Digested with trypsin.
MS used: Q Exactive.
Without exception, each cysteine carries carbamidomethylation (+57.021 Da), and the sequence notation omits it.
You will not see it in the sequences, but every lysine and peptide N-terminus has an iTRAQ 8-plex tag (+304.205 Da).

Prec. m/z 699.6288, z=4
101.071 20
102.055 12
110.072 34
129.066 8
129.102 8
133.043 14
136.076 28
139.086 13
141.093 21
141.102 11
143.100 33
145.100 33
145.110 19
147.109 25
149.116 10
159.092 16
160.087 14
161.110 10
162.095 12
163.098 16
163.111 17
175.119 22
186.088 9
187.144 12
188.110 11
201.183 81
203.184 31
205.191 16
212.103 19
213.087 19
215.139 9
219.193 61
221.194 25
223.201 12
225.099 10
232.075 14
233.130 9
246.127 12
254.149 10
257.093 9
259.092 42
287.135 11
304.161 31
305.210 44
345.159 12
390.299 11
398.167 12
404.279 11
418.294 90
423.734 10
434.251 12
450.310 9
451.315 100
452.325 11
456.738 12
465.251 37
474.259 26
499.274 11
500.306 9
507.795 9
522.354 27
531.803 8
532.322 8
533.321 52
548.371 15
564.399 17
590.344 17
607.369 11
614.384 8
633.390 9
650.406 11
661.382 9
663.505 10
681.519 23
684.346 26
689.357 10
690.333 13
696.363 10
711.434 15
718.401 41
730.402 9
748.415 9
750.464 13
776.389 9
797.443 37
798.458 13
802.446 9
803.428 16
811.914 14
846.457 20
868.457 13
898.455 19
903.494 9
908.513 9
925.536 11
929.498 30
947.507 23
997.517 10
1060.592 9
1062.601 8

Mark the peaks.
451.315 is y1 +K, 522.354 is y2 +A, 650.406 is y3 +Q, 925.536 is y5 +QF, 1062.601 is y6 +H, 531.803 is y6++, 776.389 is y10++, 811.914 is y11++ +A, 868.457 is y12++ +I, 418.294 is b1 +I, 533.321 is b2 +D, 590.344 is b3 +G, 718.401 is b4 +Q, 846.457 is b5 +Q, 947.507 is b6 +T, 1060.592 is b7 +I, 633.390 is y3-NH3, 908.513 is y5-NH3, 929.498 is b6-H2O, 390.299 is a1, 345.159 is IAC internal, 101.071 is immonium Q, 102.055 is immonium E, 110.072 is immonium H, 133.043 is immonium C(cam), 305.210 is cleaved tag

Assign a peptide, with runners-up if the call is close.
IDGQQTIIACIESHQFQAK - firm

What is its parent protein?
F-actin-capping protein subunit alpha-2 (CAPZA2, P47755), residues 148 to 166.

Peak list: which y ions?
y1, y2, y3, y5, y6, y10, y11 and y12.